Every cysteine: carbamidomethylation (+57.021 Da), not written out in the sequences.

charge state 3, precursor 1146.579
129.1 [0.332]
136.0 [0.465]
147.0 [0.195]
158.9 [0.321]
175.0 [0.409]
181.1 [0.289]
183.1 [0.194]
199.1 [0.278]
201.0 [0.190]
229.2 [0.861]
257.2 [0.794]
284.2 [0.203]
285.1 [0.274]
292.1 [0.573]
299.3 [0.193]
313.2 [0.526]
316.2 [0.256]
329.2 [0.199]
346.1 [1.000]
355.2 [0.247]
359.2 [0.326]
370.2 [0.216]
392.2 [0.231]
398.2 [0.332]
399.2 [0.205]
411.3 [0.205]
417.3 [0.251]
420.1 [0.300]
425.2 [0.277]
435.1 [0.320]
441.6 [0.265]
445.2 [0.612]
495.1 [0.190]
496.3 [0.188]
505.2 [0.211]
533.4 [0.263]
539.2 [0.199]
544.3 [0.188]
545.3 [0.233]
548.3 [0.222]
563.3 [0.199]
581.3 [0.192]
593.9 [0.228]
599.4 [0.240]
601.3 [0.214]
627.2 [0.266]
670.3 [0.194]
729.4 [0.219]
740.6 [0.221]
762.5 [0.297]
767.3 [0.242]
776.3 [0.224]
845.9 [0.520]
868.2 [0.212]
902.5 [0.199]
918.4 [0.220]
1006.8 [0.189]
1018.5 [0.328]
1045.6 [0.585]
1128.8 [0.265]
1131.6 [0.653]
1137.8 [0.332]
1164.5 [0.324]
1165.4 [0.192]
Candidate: LE(me)YQWTNNIGDANTIGTRPDNGLLSVGVSYR [tentative, 40%]
Observed mass: 3436.715 Da
Peak annotations: 136.0 = imm Y, 158.9 = imm W, 175.0 = y1, 229.2 = a2, 257.2 = b2, 392.2 = a3, 420.1 = b3, 425.2 = y3, 548.3 = b4, 581.3 = y5, 767.3 = y7, 845.9 = y16^2, 902.5 = y17^2, 1045.6 = y20^2, 1131.6 = y22^2, 1137.8 = b20^2, 1164.5 = y11, 1165.4 = y11 13C

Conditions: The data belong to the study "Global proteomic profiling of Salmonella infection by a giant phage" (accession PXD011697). Origin (species): Salmonella phage SPN3US. Sample conditions: material: cells; medium: M9CA medium with glucose. Proteins were cut into peptides with trypsin. The spectra were recorded on Orbitrap Fusion Lumos. Low-resolution MS/MS; allow 0.5 m/z on fragment masses.